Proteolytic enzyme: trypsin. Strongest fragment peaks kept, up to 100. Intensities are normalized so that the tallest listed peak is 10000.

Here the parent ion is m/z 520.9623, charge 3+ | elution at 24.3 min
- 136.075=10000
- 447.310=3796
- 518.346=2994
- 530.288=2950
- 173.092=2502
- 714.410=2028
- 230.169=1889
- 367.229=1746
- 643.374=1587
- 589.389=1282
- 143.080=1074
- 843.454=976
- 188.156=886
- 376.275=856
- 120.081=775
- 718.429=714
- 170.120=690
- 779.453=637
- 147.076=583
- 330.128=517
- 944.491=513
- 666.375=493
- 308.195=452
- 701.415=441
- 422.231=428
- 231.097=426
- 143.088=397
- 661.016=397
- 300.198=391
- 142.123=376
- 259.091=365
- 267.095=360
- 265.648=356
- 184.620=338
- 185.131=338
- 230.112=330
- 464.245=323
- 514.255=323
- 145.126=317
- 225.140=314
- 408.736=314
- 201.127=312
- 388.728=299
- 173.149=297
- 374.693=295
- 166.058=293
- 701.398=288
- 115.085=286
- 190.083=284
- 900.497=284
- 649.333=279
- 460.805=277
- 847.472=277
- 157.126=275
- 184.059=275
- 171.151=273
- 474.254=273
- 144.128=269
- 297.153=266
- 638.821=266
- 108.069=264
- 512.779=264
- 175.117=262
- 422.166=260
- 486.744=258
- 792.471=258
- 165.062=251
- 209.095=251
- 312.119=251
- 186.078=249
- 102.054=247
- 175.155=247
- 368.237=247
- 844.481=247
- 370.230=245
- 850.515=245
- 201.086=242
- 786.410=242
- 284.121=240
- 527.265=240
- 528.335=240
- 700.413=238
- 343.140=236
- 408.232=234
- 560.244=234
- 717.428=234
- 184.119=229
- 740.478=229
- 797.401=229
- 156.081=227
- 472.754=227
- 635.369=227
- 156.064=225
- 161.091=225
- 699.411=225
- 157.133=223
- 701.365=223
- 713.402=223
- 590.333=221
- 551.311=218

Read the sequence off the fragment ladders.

With a charge of 3+, the precursor at m/z 520.9623 amounts to 1559.865 Da as a neutral molecule.

Series: y; read from: C-terminus; start: water plus a proton (19.018):
y1 376.275: +357.257 = K(+229.16)
y2 447.310: +71.035 = A
y3 518.346: +71.036 = A
y4 589.389: +71.043 = A
y5 718.429: +129.040 = E
y6 847.472: +129.043 = E
From the end of the y ladder to the whole peptide (MH+): 713.40 = an open gap

b series, reading in from the N-terminus, initial value a proton (1.007):
b1 367.229: +366.222 = H with the terminal +229.16
b2 530.288: +163.059 = Y
b3 643.374: +113.086 = L/I
b4 714.410: +71.036 = A
b5 843.454: +129.044 = E

The matched peptide reads (tmt)-HYLAEEAAAK(tmt) and has a calculated mass of 1559.871 Da. The steps do not tell L from I, so the letters chosen there are not shown by the ladders.

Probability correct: 0.99
Fragment ions:
102.05  imm. E
115.09  AA-28 internal
136.08  imm. Y
143.08  AA internal
173.09  AE-28 internal
184.12  b1^2+
201.09  AE internal
230.17  whole tag
231.10  EE-28 internal
259.09  EE internal
265.65  b2^2+
312.12  AEE-18 internal
330.13  AEE internal
367.23  b1
376.28  y1
422.23  b5^2+
447.31  y2
486.74  b6^2+
518.35  y3
530.29  b2
589.39  y4
643.37  b3
700.41  y5-18
701.40  y5-17
714.41  b4
718.43  y5
843.45  b5
847.47  y6
900.50  y7-18